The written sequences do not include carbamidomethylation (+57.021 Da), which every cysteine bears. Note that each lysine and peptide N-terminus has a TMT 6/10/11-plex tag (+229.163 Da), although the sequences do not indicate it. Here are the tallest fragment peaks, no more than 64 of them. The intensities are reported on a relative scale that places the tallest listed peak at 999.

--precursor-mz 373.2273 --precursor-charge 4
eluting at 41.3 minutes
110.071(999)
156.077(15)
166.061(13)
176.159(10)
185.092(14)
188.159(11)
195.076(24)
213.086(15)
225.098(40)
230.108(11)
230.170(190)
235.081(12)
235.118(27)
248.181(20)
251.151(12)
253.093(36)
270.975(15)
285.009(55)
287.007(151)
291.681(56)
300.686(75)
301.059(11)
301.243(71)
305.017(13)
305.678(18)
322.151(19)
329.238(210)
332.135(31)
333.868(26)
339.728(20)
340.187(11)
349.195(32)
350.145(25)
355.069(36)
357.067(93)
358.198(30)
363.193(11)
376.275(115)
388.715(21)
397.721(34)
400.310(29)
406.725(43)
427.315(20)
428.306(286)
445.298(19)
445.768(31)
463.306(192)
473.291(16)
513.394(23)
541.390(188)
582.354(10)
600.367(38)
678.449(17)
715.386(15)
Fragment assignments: 376.275 (y1) | 463.306 (y2) | 600.367 (y3) | 300.686 (y3²⁺) | 715.386 (y4) | 358.198 (y4²⁺) | 406.725 (y5²⁺) | 329.238 (b1) | 428.306 (b2) | 541.390 (b3) | 678.449 (b4) | 339.728 (b4²⁺) | 445.768 (b6²⁺) | 445.298 (y2-H2O) | 582.354 (y3-H2O) | 291.681 (y3-H2O²⁺) | 349.195 (y4-H2O²⁺) | 397.721 (y5-H2O²⁺) | 301.243 (a1) | 400.310 (a2) | 513.394 (a3) | 185.092 (PD-CO internal) | 213.086 (PD internal) | 225.098 (HS internal) | 235.118 (HP internal) | 251.151 (LH internal) | 253.093 (DH internal) | 350.145 (HPD internal) | 110.071 (H immonium) | 230.170 (whole tag)
Call: VVLHPDHSK, 99%
Mods: only the fixed ones
Molecular formula: C62[13C]8H114N16[15N]2O17
Precursor mass error: -1.2 ppm
Intensity explained: 81%
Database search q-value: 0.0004
Organism: Bos taurus
Neutral mass: 1488.880 Da

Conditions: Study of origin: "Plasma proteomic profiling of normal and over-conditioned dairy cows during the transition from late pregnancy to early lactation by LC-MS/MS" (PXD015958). Source organism: Bos taurus. Proteolysis was carried out with trypsin. Instrument of acquisition: Q Exactive Plus.